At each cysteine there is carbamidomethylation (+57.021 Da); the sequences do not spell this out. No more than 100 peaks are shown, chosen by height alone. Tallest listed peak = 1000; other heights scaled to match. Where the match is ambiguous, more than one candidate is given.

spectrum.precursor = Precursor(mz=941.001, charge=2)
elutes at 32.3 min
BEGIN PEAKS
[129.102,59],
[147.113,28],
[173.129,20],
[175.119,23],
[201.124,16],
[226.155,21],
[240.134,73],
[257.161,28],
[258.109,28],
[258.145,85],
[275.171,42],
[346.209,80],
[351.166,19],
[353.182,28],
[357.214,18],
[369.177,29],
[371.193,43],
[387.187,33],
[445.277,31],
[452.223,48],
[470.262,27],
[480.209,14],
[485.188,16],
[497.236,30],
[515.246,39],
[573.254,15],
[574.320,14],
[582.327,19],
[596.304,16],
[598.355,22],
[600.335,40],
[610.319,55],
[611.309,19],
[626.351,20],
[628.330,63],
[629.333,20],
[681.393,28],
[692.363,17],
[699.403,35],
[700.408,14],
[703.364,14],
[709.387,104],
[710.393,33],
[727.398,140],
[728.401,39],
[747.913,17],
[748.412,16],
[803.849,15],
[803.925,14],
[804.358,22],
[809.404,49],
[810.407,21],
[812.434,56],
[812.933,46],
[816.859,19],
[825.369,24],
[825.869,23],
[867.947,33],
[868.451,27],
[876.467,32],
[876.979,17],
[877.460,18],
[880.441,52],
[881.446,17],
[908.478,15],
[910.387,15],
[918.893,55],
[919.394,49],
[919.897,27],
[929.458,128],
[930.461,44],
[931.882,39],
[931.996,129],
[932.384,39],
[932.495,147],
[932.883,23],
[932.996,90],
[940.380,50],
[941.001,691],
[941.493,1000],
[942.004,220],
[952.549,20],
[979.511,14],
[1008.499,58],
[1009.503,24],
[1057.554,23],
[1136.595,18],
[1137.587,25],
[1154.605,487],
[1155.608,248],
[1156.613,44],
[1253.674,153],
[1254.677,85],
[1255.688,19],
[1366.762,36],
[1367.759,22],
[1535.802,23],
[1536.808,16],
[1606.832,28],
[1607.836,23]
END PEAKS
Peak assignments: [(129.102, "y1-H2O"), (147.113, "y1"), (226.155, "int(PK)"), (240.134, "b2-H2O"), (257.161, "y2-H2O"), (258.109, "int(EQ)"), (258.145, "b2"), (275.171, "y2"), (346.209, "y3"), (353.182, "int(EQI-H2O)"), (369.177, "b3-H2O"), (371.193, "int(EQI)"), (387.187, "b3"), (445.277, "y4"), (470.262, "int(EQIV)"), (485.188, "int(PEEE)"), (497.236, "b4-H2O"), (515.246, "b4"), (574.320, "y5"), (600.335, "a5"), (610.319, "b5-H2O"), (611.309, "b5-NH3"), (628.330, "b5"), (629.333, "b5 isotope"), (699.403, "a6"), (700.408, "a6 isotope"), (703.364, "y6"), (709.387, "b6-H2O"), (710.393, "b6-H2O isotope"), (727.398, "b6"), (728.401, "b6 isotope"), (747.913, "y13++"), (748.412, "y13++ isotope"), (803.925, "b14++"), (812.434, "y14++"), (812.933, "y14++ isotope"), (867.947, "b15++"), (868.451, "b15++ isotope"), (929.458, "y8"), (930.461, "y8 isotope"), (931.996, "parent-H2O++"), (932.495, "parent-H2O++ isotope"), (932.996, "parent-H2O++ 2nd isotope"), (941.001, "parent++"), (952.549, "b8"), (1057.554, "y9"), (1136.595, "y10-H2O"), (1137.587, "y10-NH3"), (1154.605, "y10"), (1155.608, "y10 isotope"), (1156.613, "y10 2nd isotope"), (1253.674, "y11"), (1254.677, "y11 isotope"), (1255.688, "y11 2nd isotope"), (1366.762, "y12"), (1367.759, "y12 isotope"), (1535.802, "b13"), (1536.808, "b13 isotope"), (1606.832, "b14"), (1607.836, "b14 isotope")]
Candidate peptides:
* EKEQIVPKPEEEVAQK 0.99
Modifications: none; Formula: C82H137N21O29; Intensity explained: 64%; Cleavages seen: 13 of 15; Source protein: Large ribosomal subunit protein uL22 (RPL17, P18621); Protein positions: 152-167; Taxon: Homo sapiens

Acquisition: Sample species: Homo sapiens. The sample: material: kidney tissue; method: LC-MS/MS, Q Exactive HF. Precursor fragmentation: HCD.